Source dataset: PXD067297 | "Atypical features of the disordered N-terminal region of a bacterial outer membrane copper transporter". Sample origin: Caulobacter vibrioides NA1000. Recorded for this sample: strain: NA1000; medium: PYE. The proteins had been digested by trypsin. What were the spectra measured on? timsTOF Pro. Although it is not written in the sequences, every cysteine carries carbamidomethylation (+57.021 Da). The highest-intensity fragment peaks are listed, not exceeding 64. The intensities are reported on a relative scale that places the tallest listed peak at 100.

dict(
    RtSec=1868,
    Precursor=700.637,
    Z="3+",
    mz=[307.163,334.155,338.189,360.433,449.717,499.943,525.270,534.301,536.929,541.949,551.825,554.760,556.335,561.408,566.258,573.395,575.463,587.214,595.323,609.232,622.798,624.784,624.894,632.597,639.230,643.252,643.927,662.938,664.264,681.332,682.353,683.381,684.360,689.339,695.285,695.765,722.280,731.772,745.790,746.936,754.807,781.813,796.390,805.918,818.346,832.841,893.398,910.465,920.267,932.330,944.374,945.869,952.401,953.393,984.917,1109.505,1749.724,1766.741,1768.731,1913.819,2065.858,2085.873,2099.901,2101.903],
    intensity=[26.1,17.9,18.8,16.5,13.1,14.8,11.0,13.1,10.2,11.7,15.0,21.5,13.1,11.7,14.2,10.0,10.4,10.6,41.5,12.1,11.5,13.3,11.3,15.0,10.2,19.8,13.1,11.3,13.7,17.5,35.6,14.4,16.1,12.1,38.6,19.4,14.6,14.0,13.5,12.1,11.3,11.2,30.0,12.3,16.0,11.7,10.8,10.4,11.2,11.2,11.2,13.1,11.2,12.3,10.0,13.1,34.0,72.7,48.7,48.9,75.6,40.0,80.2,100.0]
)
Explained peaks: 334.16 [b2]; 338.19 [y2]; 595.32 [y5]; 682.35 [y6]; 781.81 [b14 2+]; 796.39 [y7]; 893.40 [y8-NH3]; 1749.72 [y16-NH3]; 1766.74 [y16]; 1913.82 [y17]; 2099.90 [prec]
Proposed peptide: WFGTMHDGEENNSGSLYR 70%